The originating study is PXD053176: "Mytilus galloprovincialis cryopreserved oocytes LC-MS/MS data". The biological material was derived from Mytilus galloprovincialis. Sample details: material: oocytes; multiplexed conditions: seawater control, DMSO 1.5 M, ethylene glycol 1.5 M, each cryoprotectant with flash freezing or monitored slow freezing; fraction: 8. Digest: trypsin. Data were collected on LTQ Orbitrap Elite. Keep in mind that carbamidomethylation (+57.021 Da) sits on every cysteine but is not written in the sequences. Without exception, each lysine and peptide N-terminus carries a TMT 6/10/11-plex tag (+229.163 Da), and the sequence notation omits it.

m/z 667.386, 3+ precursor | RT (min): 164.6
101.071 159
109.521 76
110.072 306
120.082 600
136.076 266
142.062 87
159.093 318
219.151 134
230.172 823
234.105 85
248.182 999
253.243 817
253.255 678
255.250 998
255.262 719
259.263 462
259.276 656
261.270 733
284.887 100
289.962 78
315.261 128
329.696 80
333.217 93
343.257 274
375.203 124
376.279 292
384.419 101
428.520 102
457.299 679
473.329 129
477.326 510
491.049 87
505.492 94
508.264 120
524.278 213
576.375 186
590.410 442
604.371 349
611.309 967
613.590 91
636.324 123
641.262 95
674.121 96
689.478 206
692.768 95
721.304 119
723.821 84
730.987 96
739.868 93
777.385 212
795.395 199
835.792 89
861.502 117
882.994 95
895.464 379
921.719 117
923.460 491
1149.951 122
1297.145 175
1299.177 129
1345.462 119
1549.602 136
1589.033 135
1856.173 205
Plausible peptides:
1. MYSPSQIGAFVLTK, 99%
Formula: C87[13C]8H152N18[15N]2O24S; Share of listed intensity explained: 33%; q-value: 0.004; Protein's organism: Mytilus galloprovincialis; Neutral mass: 1999.136 Da; Residues the ladder does not order: M1-Y2, P4-S5, I7-F10
Peak labels: [(376.28, "y1"), (477.33, "y2"), (590.41, "y3"), (689.48, "y4"), (524.28, "b2"), (611.31, "b3"), (795.40, "b5"), (923.46, "b6"), (777.39, "b5-H2O"), (333.22, "a1"), (895.46, "a6"), (375.20, "int. GAFV"), (101.07, "Imm-Q"), (120.08, "Imm-F"), (136.08, "Imm-Y"), (230.17, "whole tag")]